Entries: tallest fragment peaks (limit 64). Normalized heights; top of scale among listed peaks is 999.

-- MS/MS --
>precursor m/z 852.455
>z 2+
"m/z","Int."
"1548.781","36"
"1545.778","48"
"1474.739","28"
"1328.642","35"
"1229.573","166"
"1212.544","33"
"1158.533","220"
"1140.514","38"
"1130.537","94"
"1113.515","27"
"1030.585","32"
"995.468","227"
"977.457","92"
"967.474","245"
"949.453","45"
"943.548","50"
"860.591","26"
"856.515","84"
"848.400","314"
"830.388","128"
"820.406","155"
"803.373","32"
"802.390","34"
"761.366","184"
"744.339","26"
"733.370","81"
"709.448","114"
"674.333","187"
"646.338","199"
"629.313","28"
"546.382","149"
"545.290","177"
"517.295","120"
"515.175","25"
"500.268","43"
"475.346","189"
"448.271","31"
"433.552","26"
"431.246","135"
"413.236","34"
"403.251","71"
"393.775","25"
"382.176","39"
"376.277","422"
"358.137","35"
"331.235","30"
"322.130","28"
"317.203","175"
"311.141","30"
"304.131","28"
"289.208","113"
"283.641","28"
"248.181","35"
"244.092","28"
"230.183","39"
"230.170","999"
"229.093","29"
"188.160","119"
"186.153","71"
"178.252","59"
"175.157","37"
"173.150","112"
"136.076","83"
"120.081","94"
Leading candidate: [+229.1629]-SNNESSFYAVK[+229.1629] (confidence 0.99)
PTMs: a TMT 6/10/11-plex tag on the N-terminus and a TMT 6/10/11-plex tag on K11
Matched intensity: 84%
Cleavages seen: 10 of 10
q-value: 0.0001
Species: Homo sapiens
Order not fixed by the main ion series: none
Annotation: imm. F (120.081) | imm. Y (136.076) | internal NN (229.093) | whole tag (230.170) | internal NE (244.092) | a1 (289.208) | internal FY (311.141) | b1 (317.203) | internal NNE (358.137) | y1 (376.277) | internal FYA (382.176) | a2 (403.251) | b2-H2O (413.236) | b2 (431.246) | y2 (475.346) | a3 (517.295) | b3 (545.290) | y3 (546.382) | a4 (646.338) | b4 (674.333) | y4 (709.448) | a5 (733.370) | b5-NH3 (744.339) | b5 (761.366) | a6 (820.406) | b6-H2O (830.388) | b6 (848.400) | y5 (856.515) | y6 (943.548) | a7 (967.474) | b7-H2O (977.457) | b7 (995.468) | y7 (1030.585) | a8 (1130.537) | b8-H2O (1140.514) | b8 (1158.533) | b9-NH3 (1212.544) | b9 (1229.573) | b10 (1328.642)

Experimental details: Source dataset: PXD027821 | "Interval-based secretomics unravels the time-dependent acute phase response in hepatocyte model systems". The sample was taken from Homo sapiens. Experimental condition: material: secretome (cell culture supernatant). Digestion was done with trypsin. Run on Q Exactive.